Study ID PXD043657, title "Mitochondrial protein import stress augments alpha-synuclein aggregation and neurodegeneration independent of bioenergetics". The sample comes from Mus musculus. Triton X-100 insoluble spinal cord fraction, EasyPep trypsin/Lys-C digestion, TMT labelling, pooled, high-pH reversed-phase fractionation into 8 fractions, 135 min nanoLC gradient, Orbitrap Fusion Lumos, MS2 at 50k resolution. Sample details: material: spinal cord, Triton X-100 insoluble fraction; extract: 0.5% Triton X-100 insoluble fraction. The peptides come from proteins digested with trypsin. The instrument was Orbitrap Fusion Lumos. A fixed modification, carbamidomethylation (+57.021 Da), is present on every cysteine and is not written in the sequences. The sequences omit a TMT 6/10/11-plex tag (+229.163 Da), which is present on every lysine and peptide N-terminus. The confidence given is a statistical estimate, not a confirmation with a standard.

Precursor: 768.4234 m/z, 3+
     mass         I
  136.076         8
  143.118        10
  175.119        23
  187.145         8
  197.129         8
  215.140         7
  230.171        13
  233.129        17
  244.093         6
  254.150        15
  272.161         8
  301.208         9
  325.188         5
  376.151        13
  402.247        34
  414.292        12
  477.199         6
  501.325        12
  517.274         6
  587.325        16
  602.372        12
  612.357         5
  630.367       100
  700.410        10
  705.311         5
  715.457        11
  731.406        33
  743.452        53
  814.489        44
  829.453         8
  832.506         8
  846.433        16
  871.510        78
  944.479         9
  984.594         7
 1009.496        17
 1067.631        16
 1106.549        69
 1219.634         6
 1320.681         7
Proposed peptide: VEELEDQGQTLANVFILR
Conf.: 90%
Formula: C99[13C]4H168N25[15N]O33
Error: +4.9 ppm
Explained intensity: 11%
Bond coverage: 6 of 17
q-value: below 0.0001
Source protein: Ephexin-1 (Ngef, Q8CHT1)
Species: Mus musculus
Peak annotations:
- 175.119: y1
- 230.171: intact tag
- 587.325: b3
- 700.410: b4
- 829.453: b5
- 832.506: y7
- 944.479: b6
Likely also present: ALSEIAGITLPYDTLDQVR (3+, m/z 768.76): y3 402.247, b2 414.292, b3 501.325, y4 517.274, b4 630.367, y6 731.406, b5 743.452, b6 814.489, y7 846.433, b7 871.510, b8 984.594, y8 1009.496, y9 1106.549, y10 1219.634, y11 1320.681